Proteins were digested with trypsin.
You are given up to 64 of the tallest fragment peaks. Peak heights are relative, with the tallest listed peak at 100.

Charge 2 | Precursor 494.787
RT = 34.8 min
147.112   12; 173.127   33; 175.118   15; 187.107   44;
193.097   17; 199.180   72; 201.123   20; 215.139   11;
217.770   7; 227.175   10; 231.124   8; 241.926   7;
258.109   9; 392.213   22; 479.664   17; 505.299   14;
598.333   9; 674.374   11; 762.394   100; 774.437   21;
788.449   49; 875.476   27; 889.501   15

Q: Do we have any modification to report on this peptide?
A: Nope.

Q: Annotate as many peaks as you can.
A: 147.11 y1 +K, 392.21 y4 +GST, 505.30 y5 +L, 762.39 y7 +EQ, 875.48 y8 +I, 227.18 b2 +LI, 199.18 a2, 258.11 EQ internal

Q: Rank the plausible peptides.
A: LIEQLGSTK
Estimated confidence: 98%

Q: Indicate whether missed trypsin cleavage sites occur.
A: No missed cleavages.

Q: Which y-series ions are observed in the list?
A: y1, y4, y5, y7 and y8.

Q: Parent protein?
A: non-specific serine/threonine protein kinase (Q9MAI7), residues 620 to 628 (shared; other genes: 6).

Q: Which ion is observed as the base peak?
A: That's y7 at m/z 762.394, in other words the last 7 residues (EQLGSTK), charge 1+.